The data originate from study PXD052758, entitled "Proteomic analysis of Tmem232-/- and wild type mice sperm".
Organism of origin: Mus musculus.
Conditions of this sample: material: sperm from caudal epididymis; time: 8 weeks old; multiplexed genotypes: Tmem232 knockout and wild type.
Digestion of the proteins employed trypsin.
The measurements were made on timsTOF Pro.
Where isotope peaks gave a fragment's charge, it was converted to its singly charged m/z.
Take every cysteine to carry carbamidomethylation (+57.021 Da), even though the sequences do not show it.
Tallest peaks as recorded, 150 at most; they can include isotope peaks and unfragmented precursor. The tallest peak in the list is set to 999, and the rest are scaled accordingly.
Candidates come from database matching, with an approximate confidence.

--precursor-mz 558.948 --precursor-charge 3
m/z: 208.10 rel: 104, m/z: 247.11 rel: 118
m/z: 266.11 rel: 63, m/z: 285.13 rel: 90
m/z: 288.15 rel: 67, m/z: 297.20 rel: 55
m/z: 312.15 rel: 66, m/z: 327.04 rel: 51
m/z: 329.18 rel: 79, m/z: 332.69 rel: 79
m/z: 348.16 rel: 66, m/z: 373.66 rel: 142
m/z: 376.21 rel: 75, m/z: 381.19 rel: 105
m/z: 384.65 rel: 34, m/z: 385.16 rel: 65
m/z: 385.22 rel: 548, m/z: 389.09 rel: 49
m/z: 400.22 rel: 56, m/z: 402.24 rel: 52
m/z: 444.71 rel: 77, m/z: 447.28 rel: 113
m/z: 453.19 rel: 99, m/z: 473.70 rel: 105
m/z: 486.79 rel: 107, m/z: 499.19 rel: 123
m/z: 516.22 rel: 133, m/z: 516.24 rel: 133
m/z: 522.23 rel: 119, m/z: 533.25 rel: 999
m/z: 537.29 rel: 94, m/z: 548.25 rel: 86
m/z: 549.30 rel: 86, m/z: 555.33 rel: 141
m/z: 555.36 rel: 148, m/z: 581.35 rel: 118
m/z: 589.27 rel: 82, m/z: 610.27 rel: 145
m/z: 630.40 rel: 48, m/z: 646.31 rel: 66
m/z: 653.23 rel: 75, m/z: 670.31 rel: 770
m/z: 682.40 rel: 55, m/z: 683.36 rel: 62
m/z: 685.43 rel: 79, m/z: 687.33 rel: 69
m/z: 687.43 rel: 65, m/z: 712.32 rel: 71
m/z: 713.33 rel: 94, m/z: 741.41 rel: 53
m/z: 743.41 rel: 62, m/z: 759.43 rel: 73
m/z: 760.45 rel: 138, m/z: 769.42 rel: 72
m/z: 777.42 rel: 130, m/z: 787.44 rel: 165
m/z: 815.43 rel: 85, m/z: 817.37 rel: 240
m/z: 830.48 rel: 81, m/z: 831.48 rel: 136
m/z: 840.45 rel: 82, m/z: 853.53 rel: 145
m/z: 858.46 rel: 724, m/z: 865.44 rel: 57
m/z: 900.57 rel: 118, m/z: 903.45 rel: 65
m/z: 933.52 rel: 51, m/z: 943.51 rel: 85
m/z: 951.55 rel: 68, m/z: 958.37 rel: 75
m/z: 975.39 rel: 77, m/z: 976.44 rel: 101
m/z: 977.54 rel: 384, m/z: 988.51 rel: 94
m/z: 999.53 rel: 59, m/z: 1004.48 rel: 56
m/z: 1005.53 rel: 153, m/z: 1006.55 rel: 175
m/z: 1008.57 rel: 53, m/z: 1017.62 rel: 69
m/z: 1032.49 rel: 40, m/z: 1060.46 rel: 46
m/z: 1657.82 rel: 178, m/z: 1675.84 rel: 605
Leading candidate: RLDLTTSAFHWGDR
Confidence: fairly confident, 90%
Could also be: n/a
Precursor neutral mass: 1673.822 Da
Fragment matches:
- b3, 385.22
- y7^2, 444.71
- y4-NH3, 516.22
- y4, 533.25
- b5-H2O, 581.35
- y10^2, 589.27
- y5, 670.31
- b6-H2O, 682.40
- b6-NH3, 683.36
- b7-H2O, 769.42
- b7, 787.44
- y6, 817.37
- b8-H2O, 840.45
- b8, 858.46
- a9, 977.54
- b9-NH3, 988.51
- b9, 1005.53